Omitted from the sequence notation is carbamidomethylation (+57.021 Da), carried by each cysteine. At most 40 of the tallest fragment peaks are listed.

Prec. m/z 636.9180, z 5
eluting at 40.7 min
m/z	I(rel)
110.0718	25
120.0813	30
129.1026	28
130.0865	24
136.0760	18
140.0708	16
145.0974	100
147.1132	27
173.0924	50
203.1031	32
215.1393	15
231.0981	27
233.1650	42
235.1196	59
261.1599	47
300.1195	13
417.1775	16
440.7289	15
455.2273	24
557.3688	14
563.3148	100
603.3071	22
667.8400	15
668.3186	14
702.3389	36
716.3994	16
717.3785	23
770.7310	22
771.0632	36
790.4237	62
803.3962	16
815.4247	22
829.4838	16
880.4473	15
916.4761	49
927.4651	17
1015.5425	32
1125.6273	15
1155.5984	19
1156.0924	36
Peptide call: TATESFPHPGFN[+0.9840]NSLPNKDHRNDIMLVK [0.30]; alternatively TATESFPHPGFNN[+0.9840]SLPNKDHRNDIMLVK [0.25]; alternatively something unlisted [0.45]
Neutral mass: 3179.554 Da
Marked peaks for the leading candidate:
  110.0718 imm. H
  120.0813 imm. F
  129.1026 y1-H2O
  130.0865 y1-NH3
  145.0974 a2
  147.1132 y1
  173.0924 b2
  203.1031 int TE-CO
  231.0981 int TE
  235.1196 int PH
  417.1775 int PGFN[+0.9840]
  455.2273 int PNKD
  563.3148 y9²⁺
  770.7310 y20³⁺
  771.0632 y20³⁺ M+1
  790.4237 y13²⁺
  1125.6273 y9
  1155.5984 y20²⁺
  1156.0924 y20²⁺ M+1

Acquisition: Origin (species): Homo sapiens. The protease here was trypsin. Peptide fragmentation: HCD.